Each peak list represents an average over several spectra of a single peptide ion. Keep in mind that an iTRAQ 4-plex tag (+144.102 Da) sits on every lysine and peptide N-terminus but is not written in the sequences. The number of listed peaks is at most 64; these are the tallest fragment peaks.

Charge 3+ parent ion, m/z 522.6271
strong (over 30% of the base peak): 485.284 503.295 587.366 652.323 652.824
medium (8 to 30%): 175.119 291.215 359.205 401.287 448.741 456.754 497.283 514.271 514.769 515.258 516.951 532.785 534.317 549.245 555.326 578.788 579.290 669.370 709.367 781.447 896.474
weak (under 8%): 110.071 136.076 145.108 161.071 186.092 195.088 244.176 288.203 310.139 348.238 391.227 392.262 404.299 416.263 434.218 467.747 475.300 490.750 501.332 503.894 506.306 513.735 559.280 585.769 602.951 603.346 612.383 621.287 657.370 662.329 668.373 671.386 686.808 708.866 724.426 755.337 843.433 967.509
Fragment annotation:
immonium H: 110.07
intact tag: 145.11
y1: 175.12
internal-AN: 186.09
internal-GH: 195.09
b1: 244.18
y2: 288.20
y6++: 391.23
y3: 401.29
b3: 416.26
a4: 475.30
b4-H2O: 485.28
b4: 503.30
precursor-NH3+++: 516.95
y4: 587.37
b6: 671.39
y5: 724.43
y6: 781.45
Peptide call: VTASPANGHWLLR - very high
Modifications: only the fixed ones; Calculated monoisotopic mass: 1564.8596 Da; Intensity explained: 31%; Bond coverage: 10 of 12

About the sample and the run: Biological source: Plasmodium falciparum. Method used for fragmentation: HCD.